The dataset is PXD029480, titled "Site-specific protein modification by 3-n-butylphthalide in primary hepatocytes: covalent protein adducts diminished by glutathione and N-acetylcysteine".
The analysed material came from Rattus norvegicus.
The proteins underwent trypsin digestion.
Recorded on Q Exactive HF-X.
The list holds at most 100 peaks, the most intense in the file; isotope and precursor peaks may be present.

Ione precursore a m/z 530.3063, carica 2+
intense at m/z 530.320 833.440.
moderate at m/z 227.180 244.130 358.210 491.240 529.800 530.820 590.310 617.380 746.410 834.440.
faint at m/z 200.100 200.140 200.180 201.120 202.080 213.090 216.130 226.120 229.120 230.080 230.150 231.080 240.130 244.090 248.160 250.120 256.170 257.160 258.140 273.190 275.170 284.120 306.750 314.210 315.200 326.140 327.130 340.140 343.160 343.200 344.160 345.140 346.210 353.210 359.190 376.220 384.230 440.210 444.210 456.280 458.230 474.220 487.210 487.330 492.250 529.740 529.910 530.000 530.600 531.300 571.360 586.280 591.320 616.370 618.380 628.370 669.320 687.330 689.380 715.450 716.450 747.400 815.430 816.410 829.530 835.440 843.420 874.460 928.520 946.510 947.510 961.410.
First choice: LLSGVVDQTK
How sure: very high, 99%
Not ruled out: -
Modifications: none
Calculated mass: 1058.5972 Da
Error: +0.8 ppm
Explained intensity: 42%
Bond coverage: 8 of 9
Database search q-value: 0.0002
Taxon: Rattus norvegicus
Peptide ends: one end was not made by the enzyme
Order not fixed by the main ion series: T9-K10
Fragment ions: 248.160 y2, 376.220 y3, 491.240 y4, 590.310 y5, 689.380 y6, 746.410 y7, 833.440 y8, 946.510 y9, 314.210 b3, 230.150 y2-H2O, 358.210 y3-H2O, 359.190 y3-NH3, 474.220 y4-NH3, 815.430 y8-H2O, 816.410 y8-NH3, 928.520 y9-H2O, 226.120 int SGV-H2O, 244.090 int DQ, 244.130 int SGV, 327.130 int DQT-H2O, 343.160 int VDQ, 345.140 int DQT, 444.210 int VDQT, 344.160 int VDQ isotope, 834.440 y8 isotope, 835.440 y8 2nd isotope, 947.510 y9 isotope